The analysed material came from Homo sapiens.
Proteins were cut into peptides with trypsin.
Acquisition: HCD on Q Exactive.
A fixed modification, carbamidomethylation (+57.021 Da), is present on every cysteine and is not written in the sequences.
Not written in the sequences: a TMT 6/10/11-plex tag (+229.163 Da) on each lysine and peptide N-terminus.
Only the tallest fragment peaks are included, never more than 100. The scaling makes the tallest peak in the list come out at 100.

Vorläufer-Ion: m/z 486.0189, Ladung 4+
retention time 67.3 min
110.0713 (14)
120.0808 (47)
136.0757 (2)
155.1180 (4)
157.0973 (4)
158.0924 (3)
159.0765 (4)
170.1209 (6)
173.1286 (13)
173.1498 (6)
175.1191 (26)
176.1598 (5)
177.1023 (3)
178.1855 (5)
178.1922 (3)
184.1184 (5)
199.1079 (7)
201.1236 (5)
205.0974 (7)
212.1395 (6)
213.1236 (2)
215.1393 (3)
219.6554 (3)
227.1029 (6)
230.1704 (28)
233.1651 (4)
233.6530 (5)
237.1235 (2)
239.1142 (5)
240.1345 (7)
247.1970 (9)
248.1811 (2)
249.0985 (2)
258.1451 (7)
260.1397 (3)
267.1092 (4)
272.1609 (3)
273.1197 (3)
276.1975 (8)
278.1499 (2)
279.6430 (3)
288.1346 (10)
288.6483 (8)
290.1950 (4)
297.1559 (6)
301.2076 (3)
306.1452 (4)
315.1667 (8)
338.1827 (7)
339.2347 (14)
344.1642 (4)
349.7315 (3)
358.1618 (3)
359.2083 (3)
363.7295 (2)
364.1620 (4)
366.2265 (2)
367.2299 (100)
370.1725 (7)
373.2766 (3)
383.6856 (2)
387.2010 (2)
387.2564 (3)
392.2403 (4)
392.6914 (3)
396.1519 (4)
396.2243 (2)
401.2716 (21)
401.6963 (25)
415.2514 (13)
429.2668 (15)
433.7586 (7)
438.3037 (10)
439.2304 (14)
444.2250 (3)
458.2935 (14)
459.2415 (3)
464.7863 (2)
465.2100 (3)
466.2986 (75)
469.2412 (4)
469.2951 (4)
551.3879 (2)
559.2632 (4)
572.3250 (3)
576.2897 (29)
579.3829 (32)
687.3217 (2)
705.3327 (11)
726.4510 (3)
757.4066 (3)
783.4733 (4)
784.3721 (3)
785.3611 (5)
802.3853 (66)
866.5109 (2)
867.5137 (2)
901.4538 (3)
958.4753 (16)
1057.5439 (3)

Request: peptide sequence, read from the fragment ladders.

Neutral mass 1940.046 Da (precursor m/z 486.0189, 4+).

From the C-terminus, the y series, with water plus one proton (19.018) as its origin:
y1 175.1191: +156.1013 = R
y2 338.1827: +163.0636 = Y
y3 439.2304: +101.0477 = T
y4 576.2897: +137.0593 = H
y5 705.3327: +129.0430 = E
y6 802.3853: +97.0526 = P
y7 901.4538: +99.0685 = V
y8 958.4753: +57.0215 = G
y9 1057.5439: +99.0686 = V
What remains between the final y ion and the whole peptide (MH+)? 883.51 = an unassigned stretch

b fragments, read from the N-terminus, starting with one proton (1.007):
b1 367.2299: +366.2226 = H with the terminal +229.16
b2 466.2986: +99.0687 = V
b3 579.3829: +113.0843 = L/I
b4 726.4510: +147.0681 = F
b5 783.4733: +57.0223 = G

Given the precursor mass, the b ion at 783.4733 and the y ion at 1057.5439 break bonds that are 101.04 apart: T

The matching peptide is HVLFGTVGVPEHTYR; 1940.047 Da is its calculated mass. Note that the steps do not separate L from I.

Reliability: high
Explained peaks: 110.0713 H immonium, 120.0808 F immonium, 136.0757 Y immonium, 157.0973 int(VG), 158.0924 y1-17, 159.0765 int(GT), 173.1286 int(TV-28), 175.1191 y1, 177.1023 int(FG-28), 184.1184 b1(2+), 199.1079 int(PE-28), 201.1236 int(TV), 205.0974 int(FG), 227.1029 int(PE), 230.1704 cleaved tag, 233.6530 b2(2+), 239.1142 int(HT), 240.1345 int(GTV-18), 249.0985 int(EH-18), 258.1451 int(GTV), 267.1092 int(EH), 279.6430 y4-18(2+), 288.1346 int(FGT-18), 288.6483 y4(2+), 290.1950 b3(2+), 306.1452 int(FGT), 315.1667 int(GTVG), 338.1827 y2, 339.2347 a1, 344.1642 y5-18(2+), 363.7295 b4(2+), 364.1620 int(PEH), 367.2299 b1, 392.2403 b5(2+), 392.6914 y6-18(2+), 401.6963 y6(2+), 433.7586 b6-18(2+), 438.3037 a2, 439.2304 y3, 465.2100 int(PEHT), 466.2986 b2, 551.3879 a3, 559.2632 y4-17, 576.2897 y4, 579.3829 b3, 687.3217 y5-18, 705.3327 y5, 726.4510 b4, 783.4733 b5, 784.3721 y6-18, 785.3611 y6-17, 802.3853 y6, 866.5109 b6-18, 867.5137 b6-18 M+1, 901.4538 y7, 958.4753 y8, 1057.5439 y9